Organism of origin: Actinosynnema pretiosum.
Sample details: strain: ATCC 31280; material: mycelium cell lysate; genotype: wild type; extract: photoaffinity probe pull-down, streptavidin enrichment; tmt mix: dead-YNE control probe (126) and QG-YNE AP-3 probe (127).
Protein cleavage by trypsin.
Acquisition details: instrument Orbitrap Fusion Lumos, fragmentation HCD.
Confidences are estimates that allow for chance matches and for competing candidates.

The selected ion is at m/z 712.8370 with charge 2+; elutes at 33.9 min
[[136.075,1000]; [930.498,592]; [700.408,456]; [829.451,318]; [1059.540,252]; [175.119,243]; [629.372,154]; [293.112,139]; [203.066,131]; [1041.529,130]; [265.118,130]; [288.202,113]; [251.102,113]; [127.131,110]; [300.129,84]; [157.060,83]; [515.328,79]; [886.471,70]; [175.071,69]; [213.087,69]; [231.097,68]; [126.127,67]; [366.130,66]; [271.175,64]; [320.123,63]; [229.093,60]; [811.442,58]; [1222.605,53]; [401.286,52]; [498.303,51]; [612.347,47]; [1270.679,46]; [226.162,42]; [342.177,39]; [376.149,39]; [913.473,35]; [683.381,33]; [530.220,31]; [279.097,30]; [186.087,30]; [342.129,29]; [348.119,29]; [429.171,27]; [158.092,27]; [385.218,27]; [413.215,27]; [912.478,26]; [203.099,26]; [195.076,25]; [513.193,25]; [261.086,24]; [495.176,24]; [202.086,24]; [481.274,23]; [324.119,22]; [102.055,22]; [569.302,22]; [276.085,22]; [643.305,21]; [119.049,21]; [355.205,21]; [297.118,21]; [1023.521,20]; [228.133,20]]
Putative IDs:
  SDYETEANNILR - confident
PTMs: none; Formula: C59H93N17O24; Monoisotopic mass: 1423.6579 Da; Mass error: +1.1 ppm; Organism: Actinosynnema pretiosum; Measured neutral mass: 1423.659 Da; Order not fixed by the main ion series: S1-D2
Labelled peaks:
102.055 immonium E
136.075 immonium Y
158.092 y1-17
175.071 a2
175.119 y1
186.087 internal AN
203.066 b2
213.087 internal ET-18
228.133 internal NI
229.093 internal NN
231.097 internal ET
251.102 internal DY-28
265.118 internal YE-28
271.175 y2-17
279.097 internal DY
288.202 y2
293.112 internal YE
300.129 internal ANN
342.177 internal NNI
348.119 b3-18
366.130 b3
401.286 y3
413.215 internal ANNI
429.171 internal EANN
495.176 b4
498.303 y4-17
515.328 y4
612.347 y5-17
629.372 y5
683.381 y6-17
700.408 y6
811.442 y7-18
829.451 y7
913.473 y8-17
930.498 y8
1041.529 y9-18
1059.540 y9
1222.605 y10